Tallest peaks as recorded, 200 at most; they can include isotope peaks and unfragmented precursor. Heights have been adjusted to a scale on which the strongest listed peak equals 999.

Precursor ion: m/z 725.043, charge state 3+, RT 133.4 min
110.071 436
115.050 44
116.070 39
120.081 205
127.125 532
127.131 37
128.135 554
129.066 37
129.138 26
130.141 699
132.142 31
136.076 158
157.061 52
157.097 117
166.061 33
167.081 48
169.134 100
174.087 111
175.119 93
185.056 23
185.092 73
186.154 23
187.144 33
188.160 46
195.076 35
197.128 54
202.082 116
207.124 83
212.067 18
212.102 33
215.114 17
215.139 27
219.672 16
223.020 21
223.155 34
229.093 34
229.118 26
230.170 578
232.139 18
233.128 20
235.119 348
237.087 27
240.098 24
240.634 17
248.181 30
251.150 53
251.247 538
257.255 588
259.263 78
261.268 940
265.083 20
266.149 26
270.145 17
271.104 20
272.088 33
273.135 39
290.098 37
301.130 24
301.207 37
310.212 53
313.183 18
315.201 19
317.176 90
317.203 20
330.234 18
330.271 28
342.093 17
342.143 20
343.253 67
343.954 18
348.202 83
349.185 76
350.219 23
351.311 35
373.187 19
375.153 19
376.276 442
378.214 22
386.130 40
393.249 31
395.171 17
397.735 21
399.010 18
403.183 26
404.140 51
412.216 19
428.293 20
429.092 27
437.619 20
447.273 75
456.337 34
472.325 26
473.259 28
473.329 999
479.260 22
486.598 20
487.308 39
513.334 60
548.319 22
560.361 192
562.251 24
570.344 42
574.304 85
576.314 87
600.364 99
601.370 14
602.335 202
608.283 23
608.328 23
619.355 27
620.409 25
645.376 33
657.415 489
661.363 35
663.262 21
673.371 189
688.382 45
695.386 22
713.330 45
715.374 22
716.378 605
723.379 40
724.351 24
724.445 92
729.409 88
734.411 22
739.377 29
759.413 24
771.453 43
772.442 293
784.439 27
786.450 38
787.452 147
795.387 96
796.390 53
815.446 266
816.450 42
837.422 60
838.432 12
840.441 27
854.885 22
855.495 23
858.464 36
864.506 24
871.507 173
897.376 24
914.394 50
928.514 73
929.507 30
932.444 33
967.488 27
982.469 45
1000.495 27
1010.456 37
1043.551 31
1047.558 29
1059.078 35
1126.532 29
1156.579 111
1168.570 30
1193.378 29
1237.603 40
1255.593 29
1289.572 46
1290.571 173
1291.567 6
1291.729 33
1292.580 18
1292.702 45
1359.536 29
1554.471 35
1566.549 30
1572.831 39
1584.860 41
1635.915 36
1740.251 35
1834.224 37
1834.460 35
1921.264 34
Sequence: NSSDLYPHLVEFNPSPK[TMT6plex]
Confidence: 0.99
Elemental formula: C96[13C]4H150N23[15N]O30; Calculated mass: 2172.1054 Da; Matched intensity: 41%; Bonds covered: 10 of 16
Annotated peaks: 376.276 [y(1)], 473.329 [y(2)], 560.361 [y(3)], 657.415 [y(4)], 771.453 [y(5)], 1047.558 [y(7)], 202.082 [b(2)], 404.140 [b(4)], 914.394 [b(8)], 1255.593 [b(11)], 185.056 [b(2)-NH3], 271.104 [b(3)-H2O], 272.088 [b(3)-NH3], 386.130 [b(4)-H2O], 663.262 [b(6)-NH3], 897.376 [b(8)-NH3], 1010.456 [b(9)-NH3], 174.087 [a(2)], 290.098 [internal-SSD], 348.202 [internal-PHL], 350.219 [internal-HLV], 403.183 [internal-SSDL], 447.273 [internal-PHLV], 479.260 [internal-HLVE], 576.314 [internal-PHLVE], 723.379 [internal-PHLVEF], 110.071 [imm. H], 120.081 [imm. F], 136.076 [imm. Y], 230.170 [cleaved tag], 127.125 [tag reporter], 127.131 [tag reporter], 128.135 [tag reporter], 129.138 [tag reporter], 130.141 [tag reporter]

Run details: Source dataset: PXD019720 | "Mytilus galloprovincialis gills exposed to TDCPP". Material from Mytilus galloprovincialis was analysed. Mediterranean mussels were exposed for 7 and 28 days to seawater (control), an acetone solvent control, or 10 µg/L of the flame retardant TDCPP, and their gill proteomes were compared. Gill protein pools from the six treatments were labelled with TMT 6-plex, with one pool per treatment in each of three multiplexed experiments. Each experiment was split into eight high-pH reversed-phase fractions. Digestion protease: trypsin. Instrument: LTQ Orbitrap Elite.